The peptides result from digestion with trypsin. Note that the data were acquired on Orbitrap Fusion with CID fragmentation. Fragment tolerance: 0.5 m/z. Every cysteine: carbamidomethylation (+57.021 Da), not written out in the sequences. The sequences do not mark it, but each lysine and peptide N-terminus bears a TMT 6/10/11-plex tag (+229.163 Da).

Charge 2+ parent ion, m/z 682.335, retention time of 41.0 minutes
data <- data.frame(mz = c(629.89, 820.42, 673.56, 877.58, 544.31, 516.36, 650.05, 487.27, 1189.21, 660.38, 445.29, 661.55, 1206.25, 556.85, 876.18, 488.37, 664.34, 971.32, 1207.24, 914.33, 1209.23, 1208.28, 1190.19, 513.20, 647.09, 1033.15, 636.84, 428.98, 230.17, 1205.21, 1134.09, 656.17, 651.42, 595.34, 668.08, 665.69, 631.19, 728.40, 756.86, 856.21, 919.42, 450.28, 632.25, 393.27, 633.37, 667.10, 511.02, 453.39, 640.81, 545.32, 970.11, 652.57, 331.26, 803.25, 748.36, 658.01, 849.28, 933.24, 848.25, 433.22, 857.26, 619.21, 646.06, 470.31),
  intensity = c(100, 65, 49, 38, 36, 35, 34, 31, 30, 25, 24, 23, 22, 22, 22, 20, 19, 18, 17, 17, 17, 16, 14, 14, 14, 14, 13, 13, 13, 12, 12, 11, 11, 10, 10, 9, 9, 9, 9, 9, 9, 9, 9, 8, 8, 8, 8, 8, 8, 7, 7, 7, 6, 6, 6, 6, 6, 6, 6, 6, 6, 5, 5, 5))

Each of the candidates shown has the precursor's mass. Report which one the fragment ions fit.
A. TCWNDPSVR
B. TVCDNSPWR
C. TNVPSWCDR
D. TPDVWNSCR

C = TNVPSWCDR. The b and y ions that match come to 3 for A, 4 for B, 10 for C and 3 for D.

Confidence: almost certain, 99%
Marked peaks: {"b1": 331.26, "y3-NH3": 433.22, "b2": 445.29, "y3": 450.28, "a3": 516.36, "b3": 544.31, "b3 M+1": 545.32, "y4-NH3": 619.21, "precursor-H2O^2": 673.56, "b5": 728.40, "y6-NH3": 803.25, "y6": 820.42, "b6": 914.33, "y7": 919.42}